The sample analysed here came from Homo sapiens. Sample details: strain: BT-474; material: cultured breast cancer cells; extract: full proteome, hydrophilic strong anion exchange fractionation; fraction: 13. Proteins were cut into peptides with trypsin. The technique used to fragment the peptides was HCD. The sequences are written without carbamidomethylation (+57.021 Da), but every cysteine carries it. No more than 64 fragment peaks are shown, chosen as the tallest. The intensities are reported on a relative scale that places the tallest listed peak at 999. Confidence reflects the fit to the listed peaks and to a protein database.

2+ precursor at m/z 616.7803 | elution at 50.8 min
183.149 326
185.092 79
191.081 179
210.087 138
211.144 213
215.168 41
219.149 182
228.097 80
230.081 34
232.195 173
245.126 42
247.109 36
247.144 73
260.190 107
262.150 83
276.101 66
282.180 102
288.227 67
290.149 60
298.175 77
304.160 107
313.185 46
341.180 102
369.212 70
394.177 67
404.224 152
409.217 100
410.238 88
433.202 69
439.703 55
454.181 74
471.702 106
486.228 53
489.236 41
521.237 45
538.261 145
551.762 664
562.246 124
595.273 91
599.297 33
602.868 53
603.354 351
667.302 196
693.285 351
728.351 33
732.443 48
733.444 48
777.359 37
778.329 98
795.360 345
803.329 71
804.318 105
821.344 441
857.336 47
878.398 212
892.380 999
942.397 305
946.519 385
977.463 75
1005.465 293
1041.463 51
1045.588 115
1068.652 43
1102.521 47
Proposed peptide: [Carbamyl]-SPLAQMEEER (confident)
Formula: C49H81N15O20S
Intensity explained: 42%
Protein match: Septin-7 (SEPTIN7, Q16181)
Species: Homo sapiens
Order taken from the database: E9-R10
Fragment matches:
183.149 326 unassigned
185.092 79 unassigned
191.081 179 unassigned
210.087 138 b2-H2O+
211.144 213 unassigned
215.168 41 unassigned
219.149 182 unassigned
228.097 80 b2+
230.081 34 unassigned
232.195 173 unassigned
245.126 42 unassigned
247.109 36 unassigned
247.144 73 unassigned
260.190 107 unassigned
262.150 83 unassigned
276.101 66 unassigned
282.180 102 internal PLA
288.227 67 unassigned
290.149 60 unassigned
298.175 77 unassigned
304.160 107 y2+
313.185 46 a3+
341.180 102 b3+
369.212 70 unassigned
394.177 67 unassigned
404.224 152 unassigned
409.217 100 unassigned
410.238 88 internal PLAQ
433.202 69 y3+
439.703 55 unassigned
454.181 74 unassigned
471.702 106 unassigned
486.228 53 unassigned
489.236 41 unassigned
521.237 45 unassigned
538.261 145 unassigned
551.762 664 y9++
562.246 124 y4+
595.273 91 unassigned
599.297 33 unassigned
602.868 53 unassigned
603.354 351 unassigned
667.302 196 unassigned
693.285 351 y5+
728.351 33 unassigned
732.443 48 unassigned
733.444 48 unassigned
777.359 37 unassigned
778.329 98 unassigned
795.360 345 unassigned
803.329 71 y6-H2O+
804.318 105 y6-NH3+
821.344 441 y6+
857.336 47 unassigned
878.398 212 unassigned
892.380 999 y7+
942.397 305 unassigned
946.519 385 unassigned
977.463 75 unassigned
1005.465 293 y8+
1041.463 51 unassigned
1045.588 115 unassigned
1068.652 43 unassigned
1102.521 47 y9+